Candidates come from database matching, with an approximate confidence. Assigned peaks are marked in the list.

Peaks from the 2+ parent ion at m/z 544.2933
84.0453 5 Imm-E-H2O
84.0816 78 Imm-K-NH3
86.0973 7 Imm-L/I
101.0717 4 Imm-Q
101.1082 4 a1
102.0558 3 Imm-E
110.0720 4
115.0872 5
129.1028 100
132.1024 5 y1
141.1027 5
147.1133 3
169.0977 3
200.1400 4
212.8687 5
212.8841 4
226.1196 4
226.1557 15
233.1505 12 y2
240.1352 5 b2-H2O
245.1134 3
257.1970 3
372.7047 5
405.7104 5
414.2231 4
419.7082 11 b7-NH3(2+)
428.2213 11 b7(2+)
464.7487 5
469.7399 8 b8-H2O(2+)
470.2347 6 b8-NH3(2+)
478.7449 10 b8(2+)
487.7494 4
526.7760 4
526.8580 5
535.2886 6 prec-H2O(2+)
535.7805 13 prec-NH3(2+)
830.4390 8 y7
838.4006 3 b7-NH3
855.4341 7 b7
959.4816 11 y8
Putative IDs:
* KEERSPQTL [0.99]
Modified residues: none | Calculated monoisotopic mass: 1086.5669 Da | Backbone bonds with an ion: 4 of 8 | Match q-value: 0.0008 | Species: Homo sapiens

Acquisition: The sample was obtained from Homo sapiens. The sample: strain: HAP1; material: cultured cells; extract: HLA class I immunopeptides (W6/32 immunoprecipitation). The analysis was done without digesting the sample with a protease. Instrument: Q Exactive HF; fragmentation: HCD.